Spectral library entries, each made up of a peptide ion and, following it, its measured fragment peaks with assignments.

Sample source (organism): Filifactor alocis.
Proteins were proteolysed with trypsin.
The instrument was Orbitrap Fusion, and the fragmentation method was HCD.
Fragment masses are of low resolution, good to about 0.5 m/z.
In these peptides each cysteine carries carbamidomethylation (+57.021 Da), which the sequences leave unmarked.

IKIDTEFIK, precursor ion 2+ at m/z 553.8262
| 147.0 | 234 | y1
| 172.9 | 66 |
| 174.1 | 41 |
| 175.0 | 47 |
| 186.2 | 42 |
| 187.1 | 204 |
| 193.0 | 123 |
| 197.2 | 42 |
| 199.3 | 39 |
| 201.3 | 65 |
| 214.2 | 50 | a2
| 215.2 | 64 |
| 217.2 | 36 |
| 219.0 | 93 |
| 225.1 | 71 | b2-NH3
| 229.1 | 40 |
| 242.0 | 185 | b2
| 243.0 | 68 |
| 254.1 | 35 |
| 260.0 | 57 | y2
| 270.1 | 108 |
| 275.0 | 43 |
| 332.1 | 81 |
| 338.1 | 45 | b3-NH3
| 346.2 | 50 |
| 353.1 | 51 |
| 355.2 | 107 | b3
| 362.2 | 119 |
| 379.8 | 39 |
| 382.8 | 60 |
| 385.6 | 36 |
| 391.2 | 76 |
| 399.2 | 65 |
| 407.3 | 80 | y3
| 408.5 | 57 |
| 411.6 | 43 |
| 414.9 | 116 |
| 431.1 | 58 |
| 433.1 | 116 | y7 2+
| 434.4 | 54 |
| 441.4 | 49 |
| 445.5 | 46 |
| 446.8 | 38 |
| 448.0 | 41 |
| 449.5 | 72 |
| 454.3 | 35 |
| 459.4 | 65 |
| 467.3 | 71 |
| 470.2 | 89 | b4
| 478.3 | 49 |
| 481.3 | 36 |
| 485.6 | 37 |
| 488.7 | 186 |
| 493.2 | 104 |
| 494.1 | 73 |
| 497.5 | 588 | y8 2+
| 499.2 | 53 |
| 503.5 | 46 |
| 504.3 | 37 |
| 512.4 | 36 |
| 521.7 | 49 |
| 536.3 | 83 | y4
| 540.9 | 52 |
| 545.3 | 61 |
| 561.3 | 455 |
| 562.3 | 87 |
| 563.1 | 51 |
| 572.3 | 40 |
| 588.1 | 41 |
| 595.5 | 55 |
| 601.9 | 37 |
| 604.0 | 43 |
| 606.3 | 123 |
| 622.3 | 47 |
| 625.2 | 39 |
| 637.3 | 173 | y5
| 665.8 | 44 |
| 674.3 | 247 |
| 675.2 | 37 |
| 678.3 | 41 |
| 719.2 | 59 |
| 734.4 | 51 | y6-H2O
| 745.4 | 253 |
| 746.3 | 93 |
| 747.1 | 82 |
| 752.3 | 389 | y6
| 753.3 | 78 | y6 13C
| 783.5 | 36 |
| 822.2 | 36 |
| 828.4 | 61 |
| 829.4 | 39 |
| 830.2 | 47 |
| 847.4 | 114 | b7
| 865.4 | 999 | y7
| 866.4 | 488 | y7 13C
| 867.6 | 43 |
| 892.3 | 129 |
| 898.3 | 59 |
| 906.4 | 37 |
| 993.5 | 145 | y8
Estimated confidence: very high, 99%

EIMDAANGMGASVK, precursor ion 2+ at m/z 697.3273
| 147.1 | 70 | y1
| 186.4 | 37 |
| 197.1 | 186 |
| 201.2 | 76 |
| 203.0 | 34 |
| 215.1 | 999 | a2
| 216.2 | 109 |
| 217.2 | 32 |
| 219.0 | 71 |
| 225.1 | 54 | b2-H2O
| 243.1 | 443 | b2
| 244.1 | 29 |
| 246.2 | 33 | y2
| 247.0 | 288 |
| 314.3 | 42 |
| 316.3 | 42 |
| 317.2 | 46 |
| 318.1 | 132 |
| 333.1 | 105 | y3
| 343.1 | 113 |
| 356.2 | 139 | b3-H2O
| 369.2 | 29 |
| 374.0 | 55 | b3
| 389.2 | 50 |
| 404.3 | 53 | y4
| 425.0 | 69 |
| 429.2 | 40 |
| 431.2 | 34 |
| 443.2 | 44 | y5-H2O
| 444.2 | 68 |
| 447.3 | 62 |
| 456.3 | 33 |
| 457.2 | 31 |
| 461.2 | 191 | y5
| 462.2 | 93 |
| 471.1 | 343 | b4-H2O
| 472.4 | 51 |
| 483.1 | 39 |
| 501.1 | 48 |
| 515.2 | 36 |
| 524.1 | 56 |
| 532.4 | 61 |
| 542.1 | 105 | b5-H2O
| 543.1 | 69 |
| 544.0 | 62 |
| 555.3 | 32 |
| 556.1 | 46 |
| 559.0 | 43 |
| 560.1 | 33 |
| 567.1 | 67 |
| 570.9 | 38 |
| 576.8 | 55 |
| 587.1 | 45 |
| 592.3 | 153 | y6
| 593.4 | 29 | y6 13C
| 595.3 | 30 |
| 599.1 | 57 |
| 600.2 | 76 |
| 631.3 | 38 |
| 632.4 | 43 |
| 635.4 | 31 |
| 649.3 | 309 | y7
| 650.2 | 88 | y7 13C
| 657.1 | 35 |
| 664.7 | 54 |
| 679.5 | 78 |
| 688.1 | 60 |
| 688.8 | 30 |
| 728.0 | 50 |
| 736.4 | 34 |
| 746.3 | 94 | y8-NH3
| 747.2 | 41 | y8-NH3 13C
| 763.3 | 532 | y8
| 764.2 | 165 | y8 13C
| 765.0 | 30 |
| 784.2 | 62 | b8-H2O
| 798.7 | 32 |
| 810.2 | 29 |
| 816.3 | 30 | y9-H2O
| 817.3 | 55 | y9-NH3
| 818.3 | 44 |
| 833.5 | 45 |
| 834.3 | 530 | y9
| 835.3 | 236 | y9 13C
| 888.5 | 43 |
| 905.4 | 447 | y10
| 906.4 | 210 | y10 13C
| 908.1 | 43 |
| 939.3 | 36 |
| 972.5 | 31 |
| 1003.4 | 40 | y11-NH3
| 1004.3 | 43 |
| 1019.6 | 35 |
| 1020.3 | 698 | y11
| 1021.3 | 267 | y11 13C
| 1133.4 | 83 | y12-H2O
| 1134.4 | 66 |
| 1151.4 | 577 | y12
| 1152.3 | 370 | y12 13C
| 1153.1 | 89 |
Estimated confidence: very high, 99%

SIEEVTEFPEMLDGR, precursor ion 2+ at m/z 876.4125
| 159.1 | 47 |
| 173.0 | 346 | a2
| 185.1 | 68 |
| 201.2 | 191 | b2
| 207.1 | 44 |
| 213.0 | 46 |
| 216.0 | 43 |
| 228.2 | 46 |
| 232.1 | 275 | y2
| 234.0 | 47 |
| 243.2 | 59 |
| 259.1 | 239 |
| 272.2 | 55 |
| 274.0 | 68 |
| 278.2 | 41 |
| 301.1 | 48 |
| 312.0 | 42 | b3-H2O
| 328.1 | 65 |
| 330.1 | 171 | b3
| 331.1 | 55 |
| 340.1 | 63 |
| 341.2 | 46 |
| 346.1 | 88 |
| 347.1 | 79 |
| 358.0 | 106 |
| 387.0 | 72 |
| 408.5 | 45 |
| 418.1 | 41 |
| 423.3 | 89 |
| 431.2 | 52 | a4
| 433.3 | 45 |
| 441.1 | 184 | b4-H2O
| 445.2 | 81 |
| 456.5 | 52 |
| 459.1 | 387 | b4
| 460.2 | 124 |
| 477.2 | 63 |
| 486.2 | 51 |
| 495.7 | 52 |
| 513.2 | 74 |
| 522.3 | 49 |
| 541.3 | 66 |
| 542.2 | 65 |
| 546.3 | 58 |
| 552.0 | 52 |
| 558.3 | 62 | b5
| 564.6 | 43 |
| 570.1 | 55 |
| 572.4 | 56 |
| 588.1 | 82 |
| 591.2 | 95 | y5
| 608.3 | 71 |
| 609.2 | 72 |
| 624.3 | 47 |
| 655.4 | 42 |
| 671.3 | 47 |
| 689.1 | 71 |
| 720.1 | 97 | y6
| 734.2 | 46 |
| 750.1 | 49 |
| 770.3 | 53 | b7-H2O
| 788.4 | 101 | b7
| 799.4 | 41 | y7-H2O
| 817.4 | 862 | y7
| 818.3 | 274 | y7 13C
| 827.8 | 42 |
| 834.3 | 62 |
| 889.3 | 53 |
| 935.2 | 60 |
| 963.8 | 54 |
| 964.4 | 892 | y8
| 965.3 | 339 | y8 13C
| 966.4 | 101 |
| 988.2 | 42 |
| 1054.1 | 69 |
| 1075.6 | 67 |
| 1078.2 | 52 |
| 1088.4 | 51 |
| 1092.5 | 45 |
| 1093.3 | 406 | y9
| 1094.3 | 104 | y9 13C
| 1095.3 | 100 |
| 1096.3 | 76 |
| 1097.2 | 45 |
| 1150.4 | 47 |
| 1151.5 | 48 |
| 1152.4 | 89 |
| 1161.8 | 42 |
| 1176.5 | 46 | y10-H2O
| 1194.4 | 999 | y10
| 1195.4 | 464 | y10 13C
| 1225.4 | 83 |
| 1276.4 | 48 | y11-NH3
| 1293.5 | 235 | y11
| 1294.5 | 105 | y11 13C
| 1337.5 | 51 |
| 1422.5 | 145 | y12
| 1423.5 | 49 | y12 13C
| 1551.5 | 62 |
| 1552.6 | 69 |
Estimated confidence: very high, 99%